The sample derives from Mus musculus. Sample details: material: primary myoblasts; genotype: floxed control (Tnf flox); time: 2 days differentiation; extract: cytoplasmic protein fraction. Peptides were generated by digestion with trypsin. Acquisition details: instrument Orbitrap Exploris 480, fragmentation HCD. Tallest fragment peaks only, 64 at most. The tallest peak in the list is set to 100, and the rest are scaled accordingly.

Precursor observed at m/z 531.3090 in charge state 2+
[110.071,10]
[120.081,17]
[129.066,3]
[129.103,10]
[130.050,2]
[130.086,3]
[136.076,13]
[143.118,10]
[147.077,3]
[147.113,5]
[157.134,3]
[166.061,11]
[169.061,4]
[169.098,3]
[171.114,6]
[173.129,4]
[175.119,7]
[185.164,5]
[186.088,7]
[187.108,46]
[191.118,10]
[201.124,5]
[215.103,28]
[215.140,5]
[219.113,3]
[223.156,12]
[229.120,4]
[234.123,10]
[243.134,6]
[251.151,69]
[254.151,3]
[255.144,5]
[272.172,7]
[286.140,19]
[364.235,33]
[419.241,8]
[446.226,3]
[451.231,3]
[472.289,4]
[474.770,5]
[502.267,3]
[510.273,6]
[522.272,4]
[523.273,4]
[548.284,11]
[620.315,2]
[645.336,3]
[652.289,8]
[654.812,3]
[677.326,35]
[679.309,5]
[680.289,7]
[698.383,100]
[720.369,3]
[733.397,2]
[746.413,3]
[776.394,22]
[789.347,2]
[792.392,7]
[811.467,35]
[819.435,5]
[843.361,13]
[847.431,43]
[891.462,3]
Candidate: LHIPESLPR (prob. 99%)
Modified residues: none | Bond coverage: 6 of 8 | Source protein: Lysosomal protective protein (Ctsa, P16675) | Protein's organism: Mus musculus | Cleavage: one end was not made by the enzyme | Order taken from the database: P4-E5, S6-L7
Peaks accounted for: 110.071 is immonium H | 175.119 is y1 | 223.156 is a2 | 251.151 is b2 | 255.144 is y2-NH3 | 272.172 is y2 | 364.235 is b3 | 472.289 is y4 | 474.770 is y8 2+ | 698.383 is y6 | 811.467 is y7